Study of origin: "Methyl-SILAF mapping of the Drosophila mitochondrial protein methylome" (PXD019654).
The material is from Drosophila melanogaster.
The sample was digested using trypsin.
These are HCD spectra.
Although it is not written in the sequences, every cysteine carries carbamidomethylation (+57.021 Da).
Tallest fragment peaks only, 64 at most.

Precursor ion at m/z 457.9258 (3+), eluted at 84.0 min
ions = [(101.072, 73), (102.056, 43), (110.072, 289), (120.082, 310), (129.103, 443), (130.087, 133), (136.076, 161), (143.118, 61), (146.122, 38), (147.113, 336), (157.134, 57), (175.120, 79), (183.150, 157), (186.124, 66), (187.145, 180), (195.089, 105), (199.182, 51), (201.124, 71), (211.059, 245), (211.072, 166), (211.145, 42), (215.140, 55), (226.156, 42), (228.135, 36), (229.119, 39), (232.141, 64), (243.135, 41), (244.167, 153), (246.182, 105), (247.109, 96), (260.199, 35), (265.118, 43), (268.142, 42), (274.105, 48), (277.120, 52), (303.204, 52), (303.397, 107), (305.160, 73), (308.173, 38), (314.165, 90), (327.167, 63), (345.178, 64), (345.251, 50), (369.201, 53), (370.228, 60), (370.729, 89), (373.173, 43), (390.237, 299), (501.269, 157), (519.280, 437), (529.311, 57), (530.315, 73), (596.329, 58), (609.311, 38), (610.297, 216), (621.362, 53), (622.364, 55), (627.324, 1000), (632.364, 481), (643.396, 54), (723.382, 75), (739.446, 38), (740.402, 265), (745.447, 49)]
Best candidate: QRINDLIESGVK (99%)
PTMs: none | Calculated mass: 1370.7518 Da | Precursor error: +2.8 ppm | Explained intensity: 59% | Neutral mass: 1370.756 Da | Order not fixed by the main ion series: Q1-D5
Fragment annotation:
147.113: y1
246.182: y2
303.204: y3
390.237: y4
519.280: y5
632.364: y6
745.447: y7
627.324: b5
314.165: b5^2
740.402: b6
129.103: y1-18
130.087: y1-17
501.269: y5-18
308.173: y6-17^2
268.142: b2-17
609.311: b5-18
610.297: b5-17
305.160: b5-18^2
723.382: b6-17
101.072: a1
201.124: internal DL-28
215.140: internal IE-28
228.135: internal IN
229.119: internal DL
243.135: internal IE
274.105: internal ESG
373.173: internal ESGV
102.056: immonium E